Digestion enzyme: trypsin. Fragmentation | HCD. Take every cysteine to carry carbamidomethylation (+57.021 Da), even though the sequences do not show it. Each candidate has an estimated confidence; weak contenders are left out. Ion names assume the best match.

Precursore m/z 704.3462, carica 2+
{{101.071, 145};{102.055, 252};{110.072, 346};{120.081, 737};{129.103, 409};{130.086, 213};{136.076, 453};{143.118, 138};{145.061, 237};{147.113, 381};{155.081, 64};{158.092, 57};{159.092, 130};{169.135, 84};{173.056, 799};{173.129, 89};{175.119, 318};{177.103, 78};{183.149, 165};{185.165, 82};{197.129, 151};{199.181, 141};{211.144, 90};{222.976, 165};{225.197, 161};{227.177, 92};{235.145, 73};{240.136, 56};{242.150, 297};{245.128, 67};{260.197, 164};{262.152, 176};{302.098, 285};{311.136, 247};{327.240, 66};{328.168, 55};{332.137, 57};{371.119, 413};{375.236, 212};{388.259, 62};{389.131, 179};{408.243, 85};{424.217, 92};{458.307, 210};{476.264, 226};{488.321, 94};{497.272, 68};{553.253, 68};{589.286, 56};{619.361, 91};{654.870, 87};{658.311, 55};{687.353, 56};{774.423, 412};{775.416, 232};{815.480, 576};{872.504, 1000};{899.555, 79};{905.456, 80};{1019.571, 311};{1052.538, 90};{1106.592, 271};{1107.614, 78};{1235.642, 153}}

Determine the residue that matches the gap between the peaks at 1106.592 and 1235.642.
Delta = 129.050; match: glutamate (E) (residue mass 129.043).

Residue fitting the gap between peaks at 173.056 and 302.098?
A residue mass of 129.043, that of glutamate (E), matches the observed gap of 129.042.

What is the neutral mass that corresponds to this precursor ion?
1406.678 Da = 2 × (m/z − 1.00728).

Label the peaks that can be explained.
175.119 y1 +R | 262.152 y2 +S | 375.236 y3 +I | 488.321 y4 +I | 619.361 y5 +M | 815.480 y7 +PV | 408.243 y7^2 | 872.504 y8 +G | 1019.571 y9 +F | 1106.592 y10 +S | 1235.642 y11 +E | 173.056 b1 +[Carbamyl]-E | 302.098 b2 +E | 389.131 b3 +S | 158.092 y1-NH3 | 245.128 y2-NH3 | 371.119 b3-H2O | 145.061 a1 | 155.081 int GP | 169.135 int PV-CO | 197.129 int PV | 199.181 int II-CO | 227.177 int II | 328.168 int PVM | 102.055 imm(E) | 120.081 imm(F)

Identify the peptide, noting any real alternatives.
{"[Carbamyl]-EESFGPVMIISR": "strong"}

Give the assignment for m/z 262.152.
Ion: y2. m/z: 262.152. Corresponds to the last 2 residues (SR), charge 1+.

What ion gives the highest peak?
m/z 872.504, ion y8, the last 8 residues (GPVMIISR), charge 1+.

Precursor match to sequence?
Against the calculated m/z of 704.3505, the error is -6.1 ppm.